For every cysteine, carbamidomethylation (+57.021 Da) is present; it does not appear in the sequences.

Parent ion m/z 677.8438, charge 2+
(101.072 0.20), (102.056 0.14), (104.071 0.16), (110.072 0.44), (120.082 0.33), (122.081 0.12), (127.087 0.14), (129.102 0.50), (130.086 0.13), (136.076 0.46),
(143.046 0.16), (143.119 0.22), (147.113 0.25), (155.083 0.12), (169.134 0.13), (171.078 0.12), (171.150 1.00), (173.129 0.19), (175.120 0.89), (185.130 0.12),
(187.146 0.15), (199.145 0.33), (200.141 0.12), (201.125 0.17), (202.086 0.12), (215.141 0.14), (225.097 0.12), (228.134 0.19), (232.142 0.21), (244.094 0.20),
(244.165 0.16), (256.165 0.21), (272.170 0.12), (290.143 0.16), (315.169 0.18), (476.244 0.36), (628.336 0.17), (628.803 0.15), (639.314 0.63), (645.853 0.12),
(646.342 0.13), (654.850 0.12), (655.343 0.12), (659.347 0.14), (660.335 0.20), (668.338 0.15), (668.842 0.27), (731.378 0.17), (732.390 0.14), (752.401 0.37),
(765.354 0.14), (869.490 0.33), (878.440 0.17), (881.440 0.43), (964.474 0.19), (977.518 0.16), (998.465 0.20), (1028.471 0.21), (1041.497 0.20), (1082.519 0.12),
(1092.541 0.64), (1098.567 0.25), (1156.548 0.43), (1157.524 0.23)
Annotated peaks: y1 at 175.120; y2 at 290.143; y4 at 476.244; y5 at 639.314; y6 at 752.401; y7 at 881.440; y8 at 1028.471; y10 at 1156.548; b2 at 199.145; b3 at 256.165; y8-64 at 964.474; y10-64 at 1092.541; a2 at 171.150; precursor-18(2+) at 668.842; VGA internal at 228.134; immonium Y at 136.076
Best match: VVGAM(ox)Q(deam)LYSVDR (99%)
Mods: oxidation on M5 and deamidation on Q6
Matched intensity: 44%
Backbone bonds with an ion: 9 of 11
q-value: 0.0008
Measured neutral mass: 1353.673 Da
Residues the ladder does not order: S9-V10

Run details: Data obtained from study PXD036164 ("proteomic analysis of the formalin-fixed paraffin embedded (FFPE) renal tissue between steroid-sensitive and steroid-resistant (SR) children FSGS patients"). Source organism: Homo sapiens. Conditions of this sample: material: kidney biopsy, formalin-fixed paraffin-embedded; clinical group: focal segmental glomerulosclerosis (children). Protein digestion was performed with trypsin. Acquired on Q Exactive HF with HCD.